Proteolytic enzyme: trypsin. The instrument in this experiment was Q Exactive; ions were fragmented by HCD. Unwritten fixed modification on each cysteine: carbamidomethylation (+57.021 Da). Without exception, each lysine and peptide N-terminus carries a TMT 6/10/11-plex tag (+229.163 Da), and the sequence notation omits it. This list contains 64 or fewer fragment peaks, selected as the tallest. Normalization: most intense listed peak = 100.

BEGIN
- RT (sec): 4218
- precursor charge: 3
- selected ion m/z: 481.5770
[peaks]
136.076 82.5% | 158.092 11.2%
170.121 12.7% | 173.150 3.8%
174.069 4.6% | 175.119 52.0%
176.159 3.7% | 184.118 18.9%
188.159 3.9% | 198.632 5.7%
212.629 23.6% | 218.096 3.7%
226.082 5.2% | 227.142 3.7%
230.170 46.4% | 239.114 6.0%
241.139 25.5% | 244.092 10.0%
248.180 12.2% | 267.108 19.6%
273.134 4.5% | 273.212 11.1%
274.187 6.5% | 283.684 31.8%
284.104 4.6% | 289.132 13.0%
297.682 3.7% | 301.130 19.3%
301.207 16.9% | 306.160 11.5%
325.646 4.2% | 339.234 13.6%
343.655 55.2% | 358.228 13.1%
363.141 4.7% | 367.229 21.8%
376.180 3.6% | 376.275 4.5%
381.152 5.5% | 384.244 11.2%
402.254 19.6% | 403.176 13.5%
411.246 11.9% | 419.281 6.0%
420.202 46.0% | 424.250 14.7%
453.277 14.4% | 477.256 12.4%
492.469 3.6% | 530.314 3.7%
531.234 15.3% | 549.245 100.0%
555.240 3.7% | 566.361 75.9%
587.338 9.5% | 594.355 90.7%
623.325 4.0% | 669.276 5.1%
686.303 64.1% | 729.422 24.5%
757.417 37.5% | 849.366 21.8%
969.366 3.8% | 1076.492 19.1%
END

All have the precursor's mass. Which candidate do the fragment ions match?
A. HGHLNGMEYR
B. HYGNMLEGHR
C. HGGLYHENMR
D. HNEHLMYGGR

HGGLYHENMR, choice C.

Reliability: confident, 99%
Annotation: Imm-Y = 136.076, y1-NH3 = 158.092, y1 = 175.119, b1++ = 184.118, b2++ = 212.629, int. EN-H2O = 226.082, intact tag = 230.170, int. HE-CO = 239.114, b3++ = 241.139, int. EN = 244.092, int. HE = 267.108, int. YH-CO = 273.134, y2-NH3 = 289.132, b4++ = 297.682, int. YH = 301.130, y2 = 306.160, a1 = 339.234, y5++ = 343.655, int. HEN-H2O = 363.141, b1 = 367.229, int. HEN = 381.152, y3-NH3 = 403.176, y3 = 420.202, b2 = 424.250, a3 = 453.277, y4-H2O = 531.234, y4 = 549.245, a4 = 566.361, b4 = 594.355, y5-NH3 = 669.276, y5 = 686.303, a5 = 729.422, b5 = 757.417, y6 = 849.366, y9 = 1076.492